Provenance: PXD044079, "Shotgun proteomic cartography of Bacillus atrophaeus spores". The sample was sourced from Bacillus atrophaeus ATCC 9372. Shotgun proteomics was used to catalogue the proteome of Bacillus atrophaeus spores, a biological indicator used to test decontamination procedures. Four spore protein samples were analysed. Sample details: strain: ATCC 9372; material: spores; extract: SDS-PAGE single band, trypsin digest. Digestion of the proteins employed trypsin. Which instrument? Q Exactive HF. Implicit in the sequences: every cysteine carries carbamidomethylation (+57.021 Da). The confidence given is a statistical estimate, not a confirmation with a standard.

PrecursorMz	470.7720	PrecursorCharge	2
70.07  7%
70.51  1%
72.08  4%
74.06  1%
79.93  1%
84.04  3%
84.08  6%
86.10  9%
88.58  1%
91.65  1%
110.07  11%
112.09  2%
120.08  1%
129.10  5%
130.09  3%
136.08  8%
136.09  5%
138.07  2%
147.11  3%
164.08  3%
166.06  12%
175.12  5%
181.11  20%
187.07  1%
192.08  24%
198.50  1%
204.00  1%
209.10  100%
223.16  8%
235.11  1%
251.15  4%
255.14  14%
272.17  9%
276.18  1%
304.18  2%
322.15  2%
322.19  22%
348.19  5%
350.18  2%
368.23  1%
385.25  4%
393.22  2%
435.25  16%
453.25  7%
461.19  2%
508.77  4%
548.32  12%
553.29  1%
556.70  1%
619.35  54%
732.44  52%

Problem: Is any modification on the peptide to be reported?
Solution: No reportable modification.

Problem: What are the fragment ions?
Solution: [(175.12, "y1"), (272.17, "y2"), (385.25, "y3"), (548.32, "y4"), (619.35, "y5"), (732.44, "y6"), (435.25, "y7 2+"), (209.10, "b2"), (322.19, "b3"), (393.22, "b4"), (255.14, "y2-NH3"), (368.23, "y3-NH3"), (304.18, "b3-H2O"), (181.11, "a2"), (223.16, "internal-HI-CO"), (235.11, "internal-AY"), (251.15, "internal-HI"), (348.19, "internal-IAY"), (70.07, "imm(P)"), (86.10, "imm(L/I)"), (110.07, "imm(H)"), (112.09, "imm(R-NH3)"), (136.08, "imm(Y)")]

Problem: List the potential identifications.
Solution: AHIAYIPR (99%)

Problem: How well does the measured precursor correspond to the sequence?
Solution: Calc. m/z 470.7718, error +0.4 ppm.

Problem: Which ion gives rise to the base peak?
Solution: The ion at m/z 209.10 is b2, corresponding to the first 2 residues (AH), charge 1+.

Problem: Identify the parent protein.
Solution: GTP cyclohydrolase 1 (folE, A0ABM5LY39), residues 89 to 96.